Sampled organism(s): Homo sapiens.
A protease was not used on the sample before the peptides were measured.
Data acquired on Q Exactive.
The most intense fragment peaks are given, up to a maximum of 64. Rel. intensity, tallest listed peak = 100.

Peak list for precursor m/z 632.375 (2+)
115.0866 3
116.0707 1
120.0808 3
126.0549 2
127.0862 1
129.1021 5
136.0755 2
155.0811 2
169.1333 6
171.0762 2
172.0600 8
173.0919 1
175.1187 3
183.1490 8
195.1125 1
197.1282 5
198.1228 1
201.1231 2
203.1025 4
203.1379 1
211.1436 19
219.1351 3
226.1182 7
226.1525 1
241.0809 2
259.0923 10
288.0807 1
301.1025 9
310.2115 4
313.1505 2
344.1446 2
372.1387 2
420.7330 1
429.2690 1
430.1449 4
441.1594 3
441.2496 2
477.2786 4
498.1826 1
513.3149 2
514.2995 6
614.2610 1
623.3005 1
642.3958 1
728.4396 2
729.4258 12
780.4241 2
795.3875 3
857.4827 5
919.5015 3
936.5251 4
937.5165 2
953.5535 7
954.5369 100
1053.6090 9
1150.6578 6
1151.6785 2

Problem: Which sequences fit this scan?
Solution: IPVPQSKPLER
Match confidence: 0.99

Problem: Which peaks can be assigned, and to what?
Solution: 169.1333 (PV-CO internal); 175.1187 (y1+); 183.1490 (a2+); 197.1282 (PV internal); 198.1228 (PQ-CO internal); 211.1436 (b2+); 226.1182 (PQ internal); 310.2115 (b3+); 313.1505 (PQS internal); 420.7330 (y7-NH3++); 514.2995 (y4+); 642.3958 (y5+); 729.4258 (y6+); 857.4827 (y7+); 936.5251 (y8-H2O+); 937.5165 (y8-NH3+); 954.5369 (y8+); 1053.6090 (y9+); 1150.6578 (y10+)